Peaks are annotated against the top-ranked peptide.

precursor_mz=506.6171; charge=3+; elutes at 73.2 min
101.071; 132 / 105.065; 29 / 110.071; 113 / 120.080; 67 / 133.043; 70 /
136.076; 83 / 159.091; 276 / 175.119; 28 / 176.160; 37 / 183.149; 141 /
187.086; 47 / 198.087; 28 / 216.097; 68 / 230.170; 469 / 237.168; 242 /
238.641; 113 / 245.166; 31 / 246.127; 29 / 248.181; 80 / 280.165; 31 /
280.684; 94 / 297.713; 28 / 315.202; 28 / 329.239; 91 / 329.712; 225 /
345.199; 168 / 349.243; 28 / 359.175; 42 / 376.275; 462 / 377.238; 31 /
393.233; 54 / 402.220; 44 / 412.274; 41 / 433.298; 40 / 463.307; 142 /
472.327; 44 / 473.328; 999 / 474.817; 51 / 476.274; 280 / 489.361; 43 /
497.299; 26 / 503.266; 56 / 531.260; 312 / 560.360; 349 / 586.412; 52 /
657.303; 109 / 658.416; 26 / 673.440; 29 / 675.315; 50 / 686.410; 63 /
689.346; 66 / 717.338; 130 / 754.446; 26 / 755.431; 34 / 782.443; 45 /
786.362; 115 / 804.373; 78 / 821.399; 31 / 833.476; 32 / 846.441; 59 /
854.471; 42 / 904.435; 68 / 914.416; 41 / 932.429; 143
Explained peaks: 376.28 y1 +K[+229.1629], 473.33 y2 +P, 237.17 y2++, 586.41 y3 +L, 345.20 b1 +[+229.1629]-N[+0.9840], 402.22 b2 +G, 531.26 b3 +E, 717.34 b4 +W, 804.37 b5 +S, 932.43 b6 +Q, 786.36 b5-H2O, 914.42 b6-H2O, 503.27 a3, 689.35 a4, 904.44 a6, 198.09 SQ-H2O internal, 216.10 SQ internal, 101.07 imm(Q), 159.09 imm(W), 230.17 whole tag
Call: [+229.1629]-N[+0.9840]GEWSQLPK[+229.1629]
Confidence in the match: 0.99
Modifications: a TMT 6/10/11-plex tag on the N-terminus, deamidation on N1 and a TMT 6/10/11-plex tag on K9; Theoretical neutral mass: 1516.8291 Da; Backbone bonds with an ion: 8 of 8; Neutral mass: 1516.829 Da

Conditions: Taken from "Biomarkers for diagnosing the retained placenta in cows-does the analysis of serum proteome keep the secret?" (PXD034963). Derived from Bos taurus. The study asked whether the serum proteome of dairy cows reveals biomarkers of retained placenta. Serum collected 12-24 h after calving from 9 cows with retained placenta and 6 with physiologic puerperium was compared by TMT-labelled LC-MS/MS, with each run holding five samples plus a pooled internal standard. Recorded for this sample: material: serum; time: 12-24 h after calving; mixed groups: retained placenta and physiologic puerperium samples plus pooled internal standard. Enzymatic digestion was performed using trypsin. The mass spectrometer used for acquisition was Q Exactive.